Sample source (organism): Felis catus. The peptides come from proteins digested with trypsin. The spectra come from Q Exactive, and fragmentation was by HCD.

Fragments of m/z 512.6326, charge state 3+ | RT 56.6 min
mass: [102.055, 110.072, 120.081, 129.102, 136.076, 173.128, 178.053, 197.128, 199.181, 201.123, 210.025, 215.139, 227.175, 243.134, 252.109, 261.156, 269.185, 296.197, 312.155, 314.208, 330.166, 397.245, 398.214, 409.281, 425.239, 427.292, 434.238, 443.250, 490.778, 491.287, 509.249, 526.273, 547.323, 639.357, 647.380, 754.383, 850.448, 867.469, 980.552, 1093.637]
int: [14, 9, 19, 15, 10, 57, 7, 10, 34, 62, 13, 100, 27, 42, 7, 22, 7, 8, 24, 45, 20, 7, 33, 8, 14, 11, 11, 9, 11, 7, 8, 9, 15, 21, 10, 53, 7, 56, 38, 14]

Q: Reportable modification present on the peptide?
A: Nope.

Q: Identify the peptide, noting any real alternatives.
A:
* LESLLLLDLQHNK (0.99)

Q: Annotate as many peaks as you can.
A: imm. E (102.055); imm. H (110.072); y1-H2O (129.102); internal SL-CO (173.128); internal LL-CO (199.181); internal SL (201.123); a2 (215.139); internal LL (227.175); b2 (243.134); internal HN (252.109); y2 (261.156); internal SLL-H2O (296.197); b3-H2O (312.155); internal SLL (314.208); b3 (330.166); y3 (398.214); b4-H2O (425.239); internal SLLL (427.292); y7(2+) (434.238); b4 (443.250); y8(2+) (490.778); y4-NH3 (509.249); y4 (526.273); y9(2+) (547.323); y5 (639.357); y11(2+) (647.380); y6 (754.383); y7-NH3 (850.448); y7 (867.469); y8 (980.552); y9 (1093.637)